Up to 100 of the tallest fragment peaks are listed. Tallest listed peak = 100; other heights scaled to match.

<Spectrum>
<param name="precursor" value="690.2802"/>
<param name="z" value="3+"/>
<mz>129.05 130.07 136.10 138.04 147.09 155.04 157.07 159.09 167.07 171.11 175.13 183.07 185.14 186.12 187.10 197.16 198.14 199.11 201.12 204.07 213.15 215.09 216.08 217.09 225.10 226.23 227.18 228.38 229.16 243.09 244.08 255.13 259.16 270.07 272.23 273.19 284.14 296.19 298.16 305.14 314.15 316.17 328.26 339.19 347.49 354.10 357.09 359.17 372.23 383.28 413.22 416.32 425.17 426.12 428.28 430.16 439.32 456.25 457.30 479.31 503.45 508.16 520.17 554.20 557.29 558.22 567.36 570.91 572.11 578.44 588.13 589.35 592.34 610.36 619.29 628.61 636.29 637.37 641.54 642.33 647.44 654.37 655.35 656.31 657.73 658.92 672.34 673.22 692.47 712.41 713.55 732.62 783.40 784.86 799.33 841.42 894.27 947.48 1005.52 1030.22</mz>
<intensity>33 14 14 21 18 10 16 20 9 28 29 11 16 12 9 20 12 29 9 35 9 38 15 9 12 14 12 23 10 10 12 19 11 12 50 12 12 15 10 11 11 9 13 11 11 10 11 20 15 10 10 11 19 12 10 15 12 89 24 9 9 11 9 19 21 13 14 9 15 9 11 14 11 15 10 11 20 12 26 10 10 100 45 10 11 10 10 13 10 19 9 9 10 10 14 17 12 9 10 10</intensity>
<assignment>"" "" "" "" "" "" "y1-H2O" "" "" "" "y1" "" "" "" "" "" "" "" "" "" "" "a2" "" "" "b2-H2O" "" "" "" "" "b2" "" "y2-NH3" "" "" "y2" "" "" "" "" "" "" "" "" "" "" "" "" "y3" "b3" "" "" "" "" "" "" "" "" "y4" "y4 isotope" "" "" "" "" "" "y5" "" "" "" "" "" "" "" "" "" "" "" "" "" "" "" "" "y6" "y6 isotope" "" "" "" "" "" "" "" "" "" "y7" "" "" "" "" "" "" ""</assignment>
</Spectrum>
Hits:
* ELES[+79.9663]GTEESDEEPTPSPR - 50%
* ELESGT[+79.9663]EESDEEPTPSPR - 25%
* ELESGTEES[+79.9663]DEEPTPSPR - 20%
Protein: Mitogen-activated protein kinase kinase kinase 4 (Map3k4, O08648) | Residues: 446-463 | Taxon: Mus musculus

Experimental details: The analysed material came from Mus musculus. Mass spectrometer: Orbitrap Fusion Lumos. Fragment masses are of low resolution, good to about 0.5 m/z.